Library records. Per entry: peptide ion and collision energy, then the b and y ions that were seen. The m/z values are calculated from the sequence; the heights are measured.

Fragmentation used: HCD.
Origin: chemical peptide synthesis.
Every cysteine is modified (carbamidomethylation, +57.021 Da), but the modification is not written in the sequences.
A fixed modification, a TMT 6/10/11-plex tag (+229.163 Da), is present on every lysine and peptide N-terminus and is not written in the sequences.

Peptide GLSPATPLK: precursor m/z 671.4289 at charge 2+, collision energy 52
287.192 100 b1
376.276 35 y1
400.276 39 b2
487.308 35 b3
489.360 7 y2
584.361 2 b4
586.413 16 y3
655.398 8 b5
687.460 2 y4
756.445 2 b6

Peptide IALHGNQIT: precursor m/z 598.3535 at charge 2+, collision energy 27
332.721 2 b4++
361.232 1 b5++
414.291 2 b2
418.253 12 b6++
482.282 100 b7++
527.375 6 b3
538.824 66 b8++
664.434 12 b4
669.331 2 y6
721.456 3 b5
835.499 6 b6
963.557 2 b7

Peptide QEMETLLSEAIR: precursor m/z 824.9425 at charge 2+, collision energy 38
175.119 100 y1
288.203 9 y2
358.229 61 b1
359.240 60 y3
487.271 59 b2
488.283 13 y4
575.315 16 y5
581.810 3 y10++
618.312 20 b3
688.399 14 y6
747.354 38 b4
801.483 12 y7
848.402 56 b5
902.531 28 y8
961.486 47 b6
1031.573 13 y9
1074.570 20 b7
1161.602 10 b8
1162.614 28 y10
1290.645 9 b9
1291.656 29 y11
1361.682 9 b10
1474.766 11 b11

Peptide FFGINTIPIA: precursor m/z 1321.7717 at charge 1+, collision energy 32
300.192 6 y3
377.239 20 b1
413.276 1 y4
524.307 16 b2
581.328 32 b3
694.413 30 b4
808.456 56 b5
909.503 100 b6
1022.587 47 b7
1119.640 2 b8
1232.724 18 b9

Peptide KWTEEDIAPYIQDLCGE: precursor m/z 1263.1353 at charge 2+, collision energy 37
148.060 2 y1
365.113 28 y3
478.197 4 y4
587.428 46 b1
716.398 100 b8++
721.282 2 y6
764.924 16 b9++
773.507 14 b2
846.456 10 b10++
874.555 8 b3
902.998 2 b11++
1003.598 12 b4
1024.541 2 b13++
1132.640 12 b5
1247.667 92 b6
1360.751 28 b7
1431.788 28 b8

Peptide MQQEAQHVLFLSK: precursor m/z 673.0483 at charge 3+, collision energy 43
361.211 29 b1
376.276 40 y1
463.308 75 y2
489.269 36 b2
541.766 34 b7++
576.392 45 y3
591.300 7 b8++
617.328 39 b3
647.842 2 b9++
723.460 45 y4
746.370 68 b4
817.408 64 b5
836.544 43 y5
935.613 10 y6
945.466 100 b6
1072.672 1 y7
1082.525 2 b7

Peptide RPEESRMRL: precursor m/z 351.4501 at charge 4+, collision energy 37
132.102 16 y1
193.639 42 b1++
288.176 8 y4++
288.203 28 y2
306.687 75 b3++
328.852 25 b6+++
331.692 100 y5++
339.843 16 y8+++
371.208 50 b4++
372.532 6 b7+++
386.271 9 b1
396.213 38 y6++
414.724 16 b5++
419.243 78 y3
460.735 30 y7++
509.261 70 y8++

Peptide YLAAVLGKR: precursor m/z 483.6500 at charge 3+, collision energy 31
175.119 75 y1
351.745 8 y4++
393.234 33 b1
401.279 8 y5++
436.798 8 y6++
472.316 42 y7++
506.318 33 b2
528.858 67 y8++
577.355 42 b3
589.398 8 y3
637.915 100 b8++
702.482 12 y4
747.460 92 b5
860.544 12 b6
872.588 8 y6
943.625 12 y7

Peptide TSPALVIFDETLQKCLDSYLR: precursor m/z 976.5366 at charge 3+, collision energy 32
175.119 27 y1
288.203 3 y2
331.218 25 b1
418.250 37 b2
451.266 4 y3
538.298 100 y4
586.340 19 b4
642.353 5 y8++
653.325 7 y5
699.424 37 b5
706.382 6 y9++
762.924 8 y10++
766.409 5 y6
798.492 46 b6
813.448 14 y11++
877.969 51 y12++
911.576 24 b7
926.440 13 y7
935.483 5 y13++
1001.585 11 b14++
1009.017 9 y14++
1058.645 5 b8
1065.559 10 y15++
1081.600 5 b15++
1115.093 9 y16++
1138.142 5 b16++
1171.635 6 y17++
1173.672 27 b9
1195.656 62 b17++
1207.154 2 y18++
1239.172 5 b18++
1255.680 27 y19++
1283.698 9 y8
1299.196 16 y20++
1302.714 6 b10
1320.703 5 b19++
1377.245 14 b20++
1403.762 4 b11
1411.756 9 y9
1516.846 3 b12
1524.841 5 y10
1625.888 3 y11
1754.931 2 y12
1869.958 4 y13

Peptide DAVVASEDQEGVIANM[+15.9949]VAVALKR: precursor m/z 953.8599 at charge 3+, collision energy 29
175.119 27 y1
266.692 3 y2++
323.234 3 y3++
345.197 33 b1
358.753 9 y4++
408.287 6 y5++
416.234 30 b2
443.805 9 y6++
493.340 9 y7++
515.303 85 b3
532.377 6 y2
614.371 100 b4
623.879 9 y9++
645.461 9 y3
659.397 15 y10++
685.408 88 b5
716.498 21 y4
765.474 6 y12++
772.440 33 b6
793.984 18 y13++
815.566 15 y5
858.506 6 y14++
886.604 39 y6
901.483 39 b7
922.535 36 y15++
980.048 9 y16++
985.672 21 y7
1016.510 70 b8
1044.570 3 y17++
1088.086 18 y18++
1123.604 21 y19++
1132.707 9 y8
1144.568 21 b9
1173.138 18 y20++
1222.673 6 y21++
1246.750 18 y9
1258.191 9 y22++
1273.611 30 b10
1317.787 27 y10
1330.632 39 b11
1343.230 9 b22++
1429.701 33 b12
1542.785 18 b13
1586.961 6 y13
1613.822 9 b14
1716.004 3 y14
1727.865 3 b15

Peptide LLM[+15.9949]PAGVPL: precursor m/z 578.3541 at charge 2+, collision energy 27
229.155 100 y2
456.338 1 b2
603.374 11 b3
771.464 3 b5
828.485 16 b6
927.553 67 b7

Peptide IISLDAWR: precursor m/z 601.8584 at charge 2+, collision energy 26
175.119 18 y1
343.254 20 b1
361.198 2 y2
432.235 100 y3
456.338 10 b2
543.370 4 b3
547.262 2 y4
656.454 3 b4
660.346 2 y5
747.378 8 y6
771.481 96 b5
842.518 27 b6
860.462 24 y7
1028.598 11 b7